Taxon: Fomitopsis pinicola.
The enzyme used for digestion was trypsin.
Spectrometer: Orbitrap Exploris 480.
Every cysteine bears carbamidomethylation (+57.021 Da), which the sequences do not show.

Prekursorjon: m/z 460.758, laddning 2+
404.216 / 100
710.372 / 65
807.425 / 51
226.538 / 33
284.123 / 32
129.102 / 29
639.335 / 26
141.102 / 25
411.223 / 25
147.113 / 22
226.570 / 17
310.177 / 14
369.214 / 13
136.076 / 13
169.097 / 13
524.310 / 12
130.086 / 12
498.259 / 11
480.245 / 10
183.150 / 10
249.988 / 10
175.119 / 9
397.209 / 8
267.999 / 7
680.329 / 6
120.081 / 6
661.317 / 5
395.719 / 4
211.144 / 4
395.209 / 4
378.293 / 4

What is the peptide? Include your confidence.
IPADITYK - near certain

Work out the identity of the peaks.
147.113 y1, 310.177 y2, 411.223 y3, 524.310 y4, 639.335 y5, 710.372 y6, 807.425 y7, 404.216 y7 2+, 211.144 b2, 397.209 b4, 129.102 y1-H2O, 130.086 y1-NH3, 395.209 y7-H2O 2+, 183.150 a2, 369.214 a4, 141.102 internal PA-CO, 169.097 internal PA, 284.123 internal PAD, 498.259 internal PADIT, 661.317 internal PADITY, 136.076 imm. Y

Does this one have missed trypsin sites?
It has none.

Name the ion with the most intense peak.
The ion y7 2+ accounts for m/z 404.216: the last 7 residues (PADITYK), charge 2+.